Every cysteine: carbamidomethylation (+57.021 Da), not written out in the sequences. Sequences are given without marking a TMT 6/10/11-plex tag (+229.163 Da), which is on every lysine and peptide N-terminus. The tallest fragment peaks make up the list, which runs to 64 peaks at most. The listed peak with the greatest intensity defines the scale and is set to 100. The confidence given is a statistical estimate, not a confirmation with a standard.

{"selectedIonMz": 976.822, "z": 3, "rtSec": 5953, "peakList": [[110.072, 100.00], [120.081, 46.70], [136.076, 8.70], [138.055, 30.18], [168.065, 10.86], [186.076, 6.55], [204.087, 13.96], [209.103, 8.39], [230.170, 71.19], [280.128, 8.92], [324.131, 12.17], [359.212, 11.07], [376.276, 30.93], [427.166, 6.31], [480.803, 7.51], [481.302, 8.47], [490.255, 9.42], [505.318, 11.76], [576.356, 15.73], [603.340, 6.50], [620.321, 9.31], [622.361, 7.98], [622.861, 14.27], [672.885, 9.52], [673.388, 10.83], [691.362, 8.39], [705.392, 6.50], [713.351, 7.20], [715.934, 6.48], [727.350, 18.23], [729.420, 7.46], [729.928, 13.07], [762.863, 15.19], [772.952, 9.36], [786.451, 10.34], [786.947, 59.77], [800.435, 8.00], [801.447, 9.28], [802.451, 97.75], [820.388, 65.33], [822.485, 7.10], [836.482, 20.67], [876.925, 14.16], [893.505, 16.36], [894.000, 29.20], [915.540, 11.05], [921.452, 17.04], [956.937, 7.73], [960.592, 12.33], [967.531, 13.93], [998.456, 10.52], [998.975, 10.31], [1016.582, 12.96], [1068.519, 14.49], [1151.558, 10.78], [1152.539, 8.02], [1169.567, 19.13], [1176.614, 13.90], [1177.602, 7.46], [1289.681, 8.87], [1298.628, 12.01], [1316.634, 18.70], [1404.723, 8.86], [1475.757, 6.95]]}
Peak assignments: 376.28 [y1 +K]; 505.32 [y2 +E]; 576.36 [y3 +A]; 705.39 [y4 +E]; 802.45 [y5 +P]; 915.54 [y6 +L]; 1016.58 [y7 +T]; 1176.61 [y8 +C]; 1404.72 [y10 +DL]; 1475.76 [y11 +A]; 359.21 [b1 +E]; 620.32 [b3 +FN]; 691.36 [b4 +A]; 921.45 [b6 +ET]; 1068.52 [b7 +F]; 1169.57 [b8 +T]; 1316.63 [b9 +F]; 727.35 [b10^2+ +H]; 762.86 [b11^2+ +A]; 876.93 [b13^2+ +DL]; 956.94 [b14^2+ +C]; 1151.56 [b8-18]; 1152.54 [b8-17]; 1298.63 [b9-18]; 998.46 [b15-18^2+]; 209.10 [HA internal]; 324.13 [HAD internal]; 110.07 [imm. H]; 120.08 [imm. F]; 230.17 [tag ion]
Top candidate: EFNAETFTFHADLCTLPEAEK [99%]
Modifications: only the fixed ones
Molecular formula: C126[13C]8H200N28[15N]2O41S
Intensity explained: 57%
Neutral mass: 2927.444 Da
Order taken from the database: F2-N3, E5-T6, D12-L13

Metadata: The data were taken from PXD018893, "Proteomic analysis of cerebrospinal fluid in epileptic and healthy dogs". Organism(s): Canis lupus familiaris. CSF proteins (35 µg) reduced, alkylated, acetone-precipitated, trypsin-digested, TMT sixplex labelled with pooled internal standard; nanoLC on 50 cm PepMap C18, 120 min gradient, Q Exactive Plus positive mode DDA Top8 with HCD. Sample details: material: cerebrospinal fluid. The proteins underwent trypsin digestion. What were the spectra measured on? Q Exactive Plus.